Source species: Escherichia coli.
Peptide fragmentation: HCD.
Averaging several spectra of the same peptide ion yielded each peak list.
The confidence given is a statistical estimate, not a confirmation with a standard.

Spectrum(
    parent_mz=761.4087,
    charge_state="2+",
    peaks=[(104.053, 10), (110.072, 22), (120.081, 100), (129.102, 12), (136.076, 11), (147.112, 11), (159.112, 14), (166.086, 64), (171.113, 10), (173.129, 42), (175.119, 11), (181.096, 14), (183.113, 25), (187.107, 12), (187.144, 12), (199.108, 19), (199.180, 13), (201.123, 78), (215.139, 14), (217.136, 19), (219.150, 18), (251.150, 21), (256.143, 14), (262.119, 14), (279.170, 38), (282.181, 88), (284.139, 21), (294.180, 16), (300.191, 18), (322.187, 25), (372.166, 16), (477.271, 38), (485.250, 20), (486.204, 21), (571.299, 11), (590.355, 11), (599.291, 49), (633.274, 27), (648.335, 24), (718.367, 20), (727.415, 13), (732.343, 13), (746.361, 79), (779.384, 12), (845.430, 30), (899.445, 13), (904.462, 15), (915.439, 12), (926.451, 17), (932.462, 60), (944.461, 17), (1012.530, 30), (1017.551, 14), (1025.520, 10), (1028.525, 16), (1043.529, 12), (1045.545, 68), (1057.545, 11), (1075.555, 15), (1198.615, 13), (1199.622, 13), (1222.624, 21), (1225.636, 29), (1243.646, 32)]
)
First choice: LSVFNYAHLPTIF
Estimated confidence: firm
Next best: nothing close
Matched intensity: 66%
Backbone bonds with an ion: 8 of 12
Residues whose order the peaks leave open: L1-S2, N5-A7, P10-T11
Fragment annotation:
120.081  imm(F)
282.181  b3-H2O
201.123  b2
1045.545  b9
166.086  y1
932.462  b8
173.129  a2
279.170  y2
477.271  y4
1243.646  b11
1225.636  b11-H2O
322.187  int AHL
183.113  b2-H2O
110.072  imm(H)
486.204  int NYAH
1222.624  y10
251.150  int HL
485.250  int YAHL
199.108  int PT
300.191  b3
372.166  int YAH
1028.525  b9-NH3
1075.555  y9
904.462  a8
1017.551  a9
181.096  int PT-H2O
215.139  int TI
262.119  int FN
159.112  int SV-CO
727.415  y6
187.144  int TI-CO
915.439  b8-NH3
187.107  int SV
590.355  y5
136.076  imm(Y)
1057.545  y9-H2O
171.113  int PT-CO